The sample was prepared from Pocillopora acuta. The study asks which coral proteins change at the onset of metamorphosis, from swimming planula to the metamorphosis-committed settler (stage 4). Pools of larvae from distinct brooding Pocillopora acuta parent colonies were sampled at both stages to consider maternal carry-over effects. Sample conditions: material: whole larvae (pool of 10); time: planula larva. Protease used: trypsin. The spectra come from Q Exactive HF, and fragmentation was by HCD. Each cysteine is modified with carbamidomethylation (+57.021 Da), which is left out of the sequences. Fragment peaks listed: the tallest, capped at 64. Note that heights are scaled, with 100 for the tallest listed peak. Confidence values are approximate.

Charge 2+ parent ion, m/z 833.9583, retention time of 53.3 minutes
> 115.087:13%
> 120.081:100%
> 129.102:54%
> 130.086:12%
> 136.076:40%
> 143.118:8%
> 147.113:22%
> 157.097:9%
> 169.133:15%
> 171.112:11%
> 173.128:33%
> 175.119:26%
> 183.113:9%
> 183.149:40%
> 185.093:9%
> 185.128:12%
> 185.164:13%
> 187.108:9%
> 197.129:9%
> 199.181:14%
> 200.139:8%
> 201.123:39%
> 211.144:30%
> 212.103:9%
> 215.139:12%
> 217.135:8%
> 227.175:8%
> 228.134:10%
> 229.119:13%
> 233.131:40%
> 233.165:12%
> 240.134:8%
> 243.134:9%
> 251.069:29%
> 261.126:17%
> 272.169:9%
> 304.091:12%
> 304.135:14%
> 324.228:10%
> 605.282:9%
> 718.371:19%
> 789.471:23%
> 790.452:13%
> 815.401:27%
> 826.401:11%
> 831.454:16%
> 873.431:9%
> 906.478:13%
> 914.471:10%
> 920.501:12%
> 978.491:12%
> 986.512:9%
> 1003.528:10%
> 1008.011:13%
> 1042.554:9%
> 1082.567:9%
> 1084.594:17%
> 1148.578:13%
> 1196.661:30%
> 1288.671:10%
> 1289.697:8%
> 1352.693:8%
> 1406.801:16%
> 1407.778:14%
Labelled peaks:
ion	m/z
imm(F)	120.08
y1-H2O	129.10
y1-NH3	130.09
imm(Y)	136.08
y1	147.11
b2-CH4SO	197.13
a2	233.13
b2	261.13
internal LPI	324.23
y7	873.43
y8	986.51
y9-NH3	1082.57
y10	1196.66
y12	1406.80
Plausible peptides:
#1 M(ox)LPIPLITFDLYSK (high, 90%)
Modified residues: oxidation on M1 | Chemical formula: C80H127N15O21S | Calculated mass: 1665.9052 Da | Explained intensity: 34% | Neutral mass: 1665.902 Da